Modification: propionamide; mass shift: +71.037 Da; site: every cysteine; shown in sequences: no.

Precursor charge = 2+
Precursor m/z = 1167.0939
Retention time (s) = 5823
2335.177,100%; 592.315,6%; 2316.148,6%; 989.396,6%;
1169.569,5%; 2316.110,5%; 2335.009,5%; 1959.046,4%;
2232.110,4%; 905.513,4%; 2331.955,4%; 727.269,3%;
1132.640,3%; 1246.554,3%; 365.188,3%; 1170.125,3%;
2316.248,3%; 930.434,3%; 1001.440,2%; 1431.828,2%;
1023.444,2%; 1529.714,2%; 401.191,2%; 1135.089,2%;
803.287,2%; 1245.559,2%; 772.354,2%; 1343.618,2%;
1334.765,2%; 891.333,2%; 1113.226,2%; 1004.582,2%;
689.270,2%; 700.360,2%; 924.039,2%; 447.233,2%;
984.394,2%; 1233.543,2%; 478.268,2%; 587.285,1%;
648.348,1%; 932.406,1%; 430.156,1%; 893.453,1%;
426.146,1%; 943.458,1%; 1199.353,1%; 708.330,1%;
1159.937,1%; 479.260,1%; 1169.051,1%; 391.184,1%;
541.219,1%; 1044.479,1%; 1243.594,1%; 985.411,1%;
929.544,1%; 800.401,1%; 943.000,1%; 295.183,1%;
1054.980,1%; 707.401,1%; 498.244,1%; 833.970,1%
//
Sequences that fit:
1) QDMPSEDVVSLQVSLINLAM(+15.99)K (90%)
Mods: oxidation on M20
Formula: C99H169N25O35S2
Matched intensity: 13%
Protein match: Vacuolar protein sorting-associated protein 35 (VPS35, Q96QK1)
Protein positions: 340-360
Species: Homo sapiens
Precursor neutral mass: 2332.173 Da
Residues the ladder does not order: Q1-M3, P4-D7, V9-L11, S14-I16, A19-K21
Explained peaks: 365.19 y3, 478.27 y4, 592.32 y5, 905.51 y8, 1004.58 y9, 1132.64 y10, 1431.83 y13, 1959.05 y18, 803.29 b7, 984.39 b9-NH3, 1135.09 precursor-CH4SO++

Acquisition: This one is from Homo sapiens. Conditions of this sample: material: cerebral cortex; clinical group: Alzheimer disease; extract: sarkosyl-insoluble fraction. The proteins underwent trypsin digestion. Mass spectrometer used: timsTOF Pro.